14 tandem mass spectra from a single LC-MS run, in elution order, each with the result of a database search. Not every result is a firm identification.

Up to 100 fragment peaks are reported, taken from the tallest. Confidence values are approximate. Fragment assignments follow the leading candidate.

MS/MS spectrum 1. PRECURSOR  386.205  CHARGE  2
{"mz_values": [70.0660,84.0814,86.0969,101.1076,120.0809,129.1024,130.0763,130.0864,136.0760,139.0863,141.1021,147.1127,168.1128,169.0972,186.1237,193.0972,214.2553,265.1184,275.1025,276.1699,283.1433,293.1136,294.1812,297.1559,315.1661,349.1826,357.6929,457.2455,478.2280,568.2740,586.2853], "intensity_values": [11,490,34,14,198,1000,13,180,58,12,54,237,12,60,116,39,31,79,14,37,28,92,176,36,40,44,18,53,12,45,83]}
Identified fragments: 129.1024 is y1-H2O; 84.0814 is K-NH3 immonium; 147.1127 is y1; 120.0809 is F immonium; 130.0864 is y1-NH3; 294.1812 is y2; 136.0760 is Y immonium; 457.2455 is y3; 315.1661 is b4; 276.1699 is y2-H2O; 297.1559 is b4-H2O; 101.1076 is K immonium; 478.2280 is b5
Top candidate: SAGVYFK
Reliability: 0.50
Runners-up: something unlisted (prob. 0.50)

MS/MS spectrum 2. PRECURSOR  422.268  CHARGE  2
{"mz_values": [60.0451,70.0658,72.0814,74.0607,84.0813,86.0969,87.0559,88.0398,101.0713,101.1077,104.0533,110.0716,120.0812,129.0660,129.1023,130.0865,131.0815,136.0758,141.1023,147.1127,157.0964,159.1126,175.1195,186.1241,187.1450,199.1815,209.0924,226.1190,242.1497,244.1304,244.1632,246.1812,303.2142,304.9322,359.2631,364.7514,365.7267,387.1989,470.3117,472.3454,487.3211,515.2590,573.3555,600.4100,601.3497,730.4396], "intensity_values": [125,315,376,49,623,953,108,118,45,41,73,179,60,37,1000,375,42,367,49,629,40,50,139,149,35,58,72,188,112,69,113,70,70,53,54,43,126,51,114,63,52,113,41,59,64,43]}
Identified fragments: 129.1023 is y1-H2O; 86.0969 is L/I immonium; 147.1127 is y1; 84.0813 is K-NH3 immonium; 72.0814 is V immonium; 130.0865 is y1-NH3; 226.1190 is b2-H2O; 88.0398 is a1; 246.1812 is y2; 244.1304 is b2; 472.3454 is y4; 600.4100 is y5; 359.2631 is y3; 101.0713 is Q immonium; 364.7514 is y6++; 101.1077 is K immonium
Top candidate: DKQLLVK
Reliability: 0.90

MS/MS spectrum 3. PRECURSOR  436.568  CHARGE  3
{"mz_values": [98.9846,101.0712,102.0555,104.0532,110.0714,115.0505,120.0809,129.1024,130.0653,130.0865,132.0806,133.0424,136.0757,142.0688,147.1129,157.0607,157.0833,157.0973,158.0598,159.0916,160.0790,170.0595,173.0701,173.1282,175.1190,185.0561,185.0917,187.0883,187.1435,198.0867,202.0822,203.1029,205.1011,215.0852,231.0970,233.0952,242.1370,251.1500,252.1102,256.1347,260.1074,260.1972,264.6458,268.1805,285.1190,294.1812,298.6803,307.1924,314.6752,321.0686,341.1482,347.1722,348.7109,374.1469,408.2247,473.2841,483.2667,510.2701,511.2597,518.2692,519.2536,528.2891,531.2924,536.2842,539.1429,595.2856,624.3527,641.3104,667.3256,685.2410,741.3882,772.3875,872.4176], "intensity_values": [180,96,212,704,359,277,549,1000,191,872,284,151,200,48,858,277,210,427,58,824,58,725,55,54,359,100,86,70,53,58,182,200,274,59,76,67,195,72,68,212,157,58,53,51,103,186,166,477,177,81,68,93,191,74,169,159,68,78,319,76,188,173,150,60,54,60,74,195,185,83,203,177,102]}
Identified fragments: 129.1024 is y1-H2O; 130.0865 is y1-NH3; 147.1129 is y1; 104.0532 is M immonium; 120.0809 is F immonium; 511.2597 is b4-NH3; 256.1347 is b4-NH3++; 102.0555 is E immonium; 519.2536 is y4-NH3; 294.1812 is y2; 667.3256 is y5; 528.2891 is b4; 408.2247 is y3; 101.0712 is Q immonium; 518.2692 is y4-H2O; 624.3527 is b5-NH3; 374.1469 is int. MQN; 536.2842 is y4; 264.6458 is b4++; 268.1805 is b2-NH3
Top candidate: KRNELMQNFK
Reliability: 0.98

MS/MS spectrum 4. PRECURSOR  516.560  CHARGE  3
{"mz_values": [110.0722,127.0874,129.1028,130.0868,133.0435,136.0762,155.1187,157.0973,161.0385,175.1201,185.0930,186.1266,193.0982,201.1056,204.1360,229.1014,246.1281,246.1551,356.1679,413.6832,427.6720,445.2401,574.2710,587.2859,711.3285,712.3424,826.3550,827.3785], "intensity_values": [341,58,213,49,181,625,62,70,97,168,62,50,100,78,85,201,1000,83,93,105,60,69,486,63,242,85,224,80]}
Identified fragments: 246.1281 is a2; 136.0762 is Y immonium; 574.2710 is y6; 110.0722 is H immonium; 711.3285 is y7; 826.3550 is y8; 133.0435 is a1; 175.1201 is y1; 413.6832 is y8++; 356.1679 is y7++
Top candidate: C[+57.0215]IEGYVDHGGNNGR
Reliability: 0.90

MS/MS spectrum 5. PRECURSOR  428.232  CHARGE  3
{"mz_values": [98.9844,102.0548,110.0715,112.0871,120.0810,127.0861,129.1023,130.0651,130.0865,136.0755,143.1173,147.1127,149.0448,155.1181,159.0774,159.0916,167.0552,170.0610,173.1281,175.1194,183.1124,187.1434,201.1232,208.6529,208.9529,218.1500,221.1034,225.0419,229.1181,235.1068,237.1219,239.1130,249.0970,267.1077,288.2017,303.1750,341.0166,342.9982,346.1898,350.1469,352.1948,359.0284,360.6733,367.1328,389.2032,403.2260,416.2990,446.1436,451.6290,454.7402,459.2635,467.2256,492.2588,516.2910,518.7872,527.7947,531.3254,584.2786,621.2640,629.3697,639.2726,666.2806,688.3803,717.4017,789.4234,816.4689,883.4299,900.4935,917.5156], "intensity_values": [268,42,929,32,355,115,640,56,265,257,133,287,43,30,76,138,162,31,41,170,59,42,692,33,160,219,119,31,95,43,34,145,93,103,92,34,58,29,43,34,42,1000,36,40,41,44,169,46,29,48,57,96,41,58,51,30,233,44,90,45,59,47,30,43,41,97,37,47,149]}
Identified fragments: 110.0715 is H immonium; 129.1023 is y1-H2O; 147.1127 is y1; 130.0865 is y1-NH3; 531.3254 is y4; 416.2990 is y3; 239.1130 is b2; 221.1034 is b2-H2O; 467.2256 is b4; 621.2640 is b6-H2O; 639.2726 is b6; 352.1948 is b3; 208.6529 is y3++; 112.0871 is R-NH3 immonium
Top candidate: HTLDDGLDIRK
Reliability: 0.80
Runners-up: something unlisted (prob. 0.20)

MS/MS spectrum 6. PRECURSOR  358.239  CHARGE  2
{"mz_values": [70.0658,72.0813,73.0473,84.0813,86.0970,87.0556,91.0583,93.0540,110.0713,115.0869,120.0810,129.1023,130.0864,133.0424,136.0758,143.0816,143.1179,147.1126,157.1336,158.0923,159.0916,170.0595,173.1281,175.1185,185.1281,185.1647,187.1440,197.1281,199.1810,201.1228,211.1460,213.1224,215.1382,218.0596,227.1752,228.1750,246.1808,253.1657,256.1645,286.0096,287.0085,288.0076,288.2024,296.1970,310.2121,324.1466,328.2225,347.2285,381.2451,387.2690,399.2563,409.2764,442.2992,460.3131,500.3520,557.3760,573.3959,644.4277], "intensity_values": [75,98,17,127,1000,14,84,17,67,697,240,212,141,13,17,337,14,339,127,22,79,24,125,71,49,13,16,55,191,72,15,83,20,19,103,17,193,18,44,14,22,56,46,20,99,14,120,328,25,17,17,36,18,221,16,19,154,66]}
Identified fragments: 86.0970 is L/I immonium; 115.0869 is a2; 147.1126 is y1; 143.0816 is b2; 347.2285 is y3; 460.3131 is y4; 129.1023 is y1-H2O; 246.1808 is y2; 199.1810 is int. LI-CO; 573.3959 is y5; 130.0864 is y1-NH3; 157.1336 is int. AL-CO; 84.0813 is K-NH3 immonium; 173.1281 is int. TV-CO; 328.2225 is int. LIT; 227.1752 is int. LI; 310.2121 is int. LIT-H2O; 72.0813 is V immonium; 201.1228 is int. TV; 644.4277 is y6; 197.1281 is int. IT-H2O; 185.1281 is int. AL; 256.1645 is b3; 215.1382 is int. IT; 442.2992 is y4-H2O; 399.2563 is int. ALIT; 187.1440 is int. IT-CO
Top candidate: AALITVK
Reliability: 0.95

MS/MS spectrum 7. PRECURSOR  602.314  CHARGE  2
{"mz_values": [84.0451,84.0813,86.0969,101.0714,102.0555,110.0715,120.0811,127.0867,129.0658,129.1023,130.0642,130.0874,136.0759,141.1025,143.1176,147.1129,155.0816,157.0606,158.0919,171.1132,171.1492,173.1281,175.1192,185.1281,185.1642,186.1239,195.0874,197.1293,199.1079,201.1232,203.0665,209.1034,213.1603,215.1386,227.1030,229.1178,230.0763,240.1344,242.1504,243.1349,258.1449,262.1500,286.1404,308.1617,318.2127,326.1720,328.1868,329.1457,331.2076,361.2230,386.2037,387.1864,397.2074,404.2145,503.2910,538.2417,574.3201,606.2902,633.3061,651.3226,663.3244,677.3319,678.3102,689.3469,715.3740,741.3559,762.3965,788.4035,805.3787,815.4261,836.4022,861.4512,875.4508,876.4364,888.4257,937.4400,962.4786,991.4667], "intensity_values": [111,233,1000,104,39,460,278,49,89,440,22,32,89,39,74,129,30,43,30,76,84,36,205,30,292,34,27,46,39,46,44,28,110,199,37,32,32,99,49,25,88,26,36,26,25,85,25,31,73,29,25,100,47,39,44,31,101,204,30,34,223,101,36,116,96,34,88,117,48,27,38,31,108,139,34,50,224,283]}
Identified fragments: 86.0969 is L/I immonium; 185.1642 is a2; 991.4667 is y9; 663.3244 is y6; 175.1192 is y1; 876.4364 is y8; 213.1603 is b2; 240.1344 is int. AVS-H2O; 762.3965 is y7; 258.1449 is int. AVS; 242.1504 is int. AAV; 503.2910 is y5; 329.1457 is int. DNV; 158.0919 is y1-NH3; 361.2230 is y3; 262.1500 is y2; 328.1868 is b3
Top candidate: VIDNVC[+57.0215]AAVSR
Reliability: 0.95

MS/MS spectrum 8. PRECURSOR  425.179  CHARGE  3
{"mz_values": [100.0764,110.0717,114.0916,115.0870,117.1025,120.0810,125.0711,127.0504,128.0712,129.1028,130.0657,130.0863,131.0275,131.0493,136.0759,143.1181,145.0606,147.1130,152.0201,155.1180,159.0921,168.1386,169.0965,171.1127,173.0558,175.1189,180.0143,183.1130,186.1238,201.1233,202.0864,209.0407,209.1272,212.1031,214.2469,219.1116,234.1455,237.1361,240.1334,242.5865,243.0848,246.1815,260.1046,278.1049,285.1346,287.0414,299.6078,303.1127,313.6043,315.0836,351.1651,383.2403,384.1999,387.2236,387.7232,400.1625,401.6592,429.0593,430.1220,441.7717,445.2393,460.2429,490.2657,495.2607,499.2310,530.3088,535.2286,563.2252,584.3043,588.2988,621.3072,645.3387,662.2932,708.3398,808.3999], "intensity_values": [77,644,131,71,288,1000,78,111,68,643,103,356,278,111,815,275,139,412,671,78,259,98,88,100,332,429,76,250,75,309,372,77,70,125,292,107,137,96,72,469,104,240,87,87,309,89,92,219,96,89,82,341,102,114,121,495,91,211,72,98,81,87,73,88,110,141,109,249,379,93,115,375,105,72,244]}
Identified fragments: none made
Top candidate: none found

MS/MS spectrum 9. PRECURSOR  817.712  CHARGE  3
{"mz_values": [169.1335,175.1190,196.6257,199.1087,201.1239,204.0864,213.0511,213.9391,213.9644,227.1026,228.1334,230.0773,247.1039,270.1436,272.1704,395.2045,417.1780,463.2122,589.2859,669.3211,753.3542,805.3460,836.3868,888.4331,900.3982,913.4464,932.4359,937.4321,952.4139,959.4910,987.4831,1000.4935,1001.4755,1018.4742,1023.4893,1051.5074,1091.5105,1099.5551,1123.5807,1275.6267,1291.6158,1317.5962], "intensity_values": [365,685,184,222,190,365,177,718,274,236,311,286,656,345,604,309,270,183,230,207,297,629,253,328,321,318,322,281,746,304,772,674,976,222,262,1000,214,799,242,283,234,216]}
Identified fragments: none made
Top candidate: none found

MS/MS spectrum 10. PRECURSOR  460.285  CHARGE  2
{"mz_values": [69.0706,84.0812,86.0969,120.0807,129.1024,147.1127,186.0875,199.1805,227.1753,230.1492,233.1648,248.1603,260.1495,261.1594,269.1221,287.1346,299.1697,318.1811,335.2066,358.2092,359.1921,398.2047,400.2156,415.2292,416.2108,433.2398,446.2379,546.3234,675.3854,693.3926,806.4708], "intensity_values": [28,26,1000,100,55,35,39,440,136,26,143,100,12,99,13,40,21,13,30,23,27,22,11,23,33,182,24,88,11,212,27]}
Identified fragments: 86.0969 is L/I immonium; 199.1805 is a2; 693.3926 is y6; 433.2398 is y4; 233.1648 is int. IF-CO; 227.1753 is b2; 120.0807 is F immonium; 248.1603 is y2; 261.1594 is int. IF; 546.3234 is y5; 129.1024 is y1-H2O; 287.1346 is int. GQT; 186.0875 is int. GQ; 147.1127 is y1; 416.2108 is y4-NH3; 359.1921 is y3-NH3; 806.4708 is y7; 230.1492 is y2-H2O; 84.0812 is K-NH3 immonium; 446.2379 is int. FIGQ; 415.2292 is y4-H2O; 358.2092 is y3-H2O; 299.1697 is int. IGQ; 318.1811 is int. FIG; 269.1221 is int. GQT-H2O; 675.3854 is y6-H2O; 400.2156 is int. IGQT
Top candidate: IIFIGQTK
Reliability: 0.85
Runners-up: LIFIGQTK (prob. 0.10)
The sequence fits with Ile and with Leu.

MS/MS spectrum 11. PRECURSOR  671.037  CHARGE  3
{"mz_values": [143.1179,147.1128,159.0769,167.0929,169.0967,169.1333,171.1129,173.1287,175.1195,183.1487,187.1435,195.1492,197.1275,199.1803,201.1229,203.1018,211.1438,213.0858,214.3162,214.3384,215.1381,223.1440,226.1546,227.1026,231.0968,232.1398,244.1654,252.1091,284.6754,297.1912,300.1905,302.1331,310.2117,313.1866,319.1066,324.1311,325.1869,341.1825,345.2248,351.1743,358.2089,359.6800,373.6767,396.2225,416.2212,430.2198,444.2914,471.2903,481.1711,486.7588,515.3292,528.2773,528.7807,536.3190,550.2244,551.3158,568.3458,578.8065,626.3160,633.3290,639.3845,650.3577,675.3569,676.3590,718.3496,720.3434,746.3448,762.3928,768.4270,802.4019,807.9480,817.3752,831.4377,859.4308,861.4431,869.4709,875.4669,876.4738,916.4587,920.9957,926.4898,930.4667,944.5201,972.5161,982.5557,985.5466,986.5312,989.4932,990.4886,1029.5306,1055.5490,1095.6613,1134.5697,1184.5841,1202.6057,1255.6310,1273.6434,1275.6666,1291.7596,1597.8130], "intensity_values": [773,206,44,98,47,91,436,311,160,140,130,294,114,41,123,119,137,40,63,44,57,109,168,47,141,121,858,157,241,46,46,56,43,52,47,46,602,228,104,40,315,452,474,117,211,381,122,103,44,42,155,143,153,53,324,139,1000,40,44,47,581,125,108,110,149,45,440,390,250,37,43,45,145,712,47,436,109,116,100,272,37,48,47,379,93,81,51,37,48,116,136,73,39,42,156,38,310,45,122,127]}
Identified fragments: none made
Top candidate: unknown

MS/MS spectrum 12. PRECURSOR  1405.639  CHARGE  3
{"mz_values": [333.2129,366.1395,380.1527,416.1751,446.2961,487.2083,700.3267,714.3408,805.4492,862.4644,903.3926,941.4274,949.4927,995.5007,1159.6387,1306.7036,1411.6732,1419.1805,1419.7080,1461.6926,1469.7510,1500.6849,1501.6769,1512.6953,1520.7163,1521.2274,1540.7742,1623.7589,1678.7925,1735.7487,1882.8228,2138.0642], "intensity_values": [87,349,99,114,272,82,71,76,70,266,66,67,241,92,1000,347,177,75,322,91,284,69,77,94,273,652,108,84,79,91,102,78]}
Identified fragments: none made
Top candidate: no confident match

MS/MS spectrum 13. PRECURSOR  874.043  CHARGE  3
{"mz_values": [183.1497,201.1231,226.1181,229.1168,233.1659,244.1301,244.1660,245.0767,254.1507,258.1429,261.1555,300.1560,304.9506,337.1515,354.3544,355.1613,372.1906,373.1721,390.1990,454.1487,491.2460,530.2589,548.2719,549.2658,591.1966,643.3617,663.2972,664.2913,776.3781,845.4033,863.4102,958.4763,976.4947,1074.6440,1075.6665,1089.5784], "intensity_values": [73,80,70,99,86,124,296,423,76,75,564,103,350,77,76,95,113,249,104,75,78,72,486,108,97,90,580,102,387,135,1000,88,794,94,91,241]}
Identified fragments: none made
Top candidate: unassigned

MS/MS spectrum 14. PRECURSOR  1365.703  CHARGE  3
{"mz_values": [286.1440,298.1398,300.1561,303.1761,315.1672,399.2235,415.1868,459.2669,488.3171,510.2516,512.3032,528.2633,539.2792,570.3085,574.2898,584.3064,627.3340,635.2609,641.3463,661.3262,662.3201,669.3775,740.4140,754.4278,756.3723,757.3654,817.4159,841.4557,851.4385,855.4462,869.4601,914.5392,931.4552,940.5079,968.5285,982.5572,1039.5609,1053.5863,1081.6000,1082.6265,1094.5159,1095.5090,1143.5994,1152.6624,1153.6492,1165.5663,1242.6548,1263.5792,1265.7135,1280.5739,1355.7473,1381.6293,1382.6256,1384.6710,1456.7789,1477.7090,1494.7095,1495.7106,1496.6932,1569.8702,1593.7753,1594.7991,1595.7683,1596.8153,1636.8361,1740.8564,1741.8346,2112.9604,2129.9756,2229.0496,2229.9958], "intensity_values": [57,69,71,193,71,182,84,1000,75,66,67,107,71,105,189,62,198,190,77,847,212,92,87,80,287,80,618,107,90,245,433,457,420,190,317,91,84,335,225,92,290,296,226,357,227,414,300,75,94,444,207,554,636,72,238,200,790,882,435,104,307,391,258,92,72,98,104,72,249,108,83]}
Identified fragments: none made
Top candidate: no reliable match

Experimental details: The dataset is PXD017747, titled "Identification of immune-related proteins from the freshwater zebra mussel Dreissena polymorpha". The sample analysed here came from Dreissena polymorpha. Protease for the digest: trypsin. The instrument used was Q Exactive HF.